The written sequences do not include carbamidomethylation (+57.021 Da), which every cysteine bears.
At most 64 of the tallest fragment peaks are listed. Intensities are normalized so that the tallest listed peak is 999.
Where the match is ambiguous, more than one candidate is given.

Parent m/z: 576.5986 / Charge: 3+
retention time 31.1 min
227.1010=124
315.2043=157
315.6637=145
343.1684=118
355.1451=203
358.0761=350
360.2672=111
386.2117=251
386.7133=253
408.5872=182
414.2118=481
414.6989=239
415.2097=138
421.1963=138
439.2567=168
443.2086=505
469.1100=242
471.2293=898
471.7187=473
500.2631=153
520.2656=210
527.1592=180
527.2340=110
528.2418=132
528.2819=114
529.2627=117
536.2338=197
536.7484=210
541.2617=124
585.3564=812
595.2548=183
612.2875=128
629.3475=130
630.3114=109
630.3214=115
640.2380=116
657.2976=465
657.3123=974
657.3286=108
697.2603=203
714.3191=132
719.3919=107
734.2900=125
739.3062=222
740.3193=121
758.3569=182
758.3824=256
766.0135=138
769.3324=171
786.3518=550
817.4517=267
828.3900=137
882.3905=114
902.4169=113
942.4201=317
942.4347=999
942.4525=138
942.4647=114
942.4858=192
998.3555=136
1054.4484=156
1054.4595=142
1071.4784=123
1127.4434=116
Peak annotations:
ion	m/z
y5	585.3564
y6	828.3900
y6(2+)	414.6989
y7(2+)	443.2086
y8	942.4347
y8(2+)	471.7187
y9	1071.4784
y9(2+)	536.2338
b3	343.1684
b4	414.2118
b5	471.2293
b6	657.3123
b7	786.3518
y9-NH3	1054.4484
y9-H2O(2+)	527.2340
b7-NH3	769.3324
b9-H2O	882.3905
a4	386.2117
a7	758.3569
int PE	227.1010
int PEIV	439.2567
Leading candidate: RGEAGWEGGY[Phospho]PEIVK, probability 99%
Modifications: phosphorylation on Y10 | Molecular formula: C74H111N20O26P | Calculated monoisotopic mass: 1726.7716 Da | Backbone bonds with an ion: 8 of 14 | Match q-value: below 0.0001 | Taxon: Homo sapiens

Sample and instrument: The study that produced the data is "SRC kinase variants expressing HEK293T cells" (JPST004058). Sample source (organism): Homo sapiens. Sample conditions: strain: HEK293T; material: cell lysate; extract: TiO2 phosphopeptide enrichment. Digestion of the proteins employed trypsin.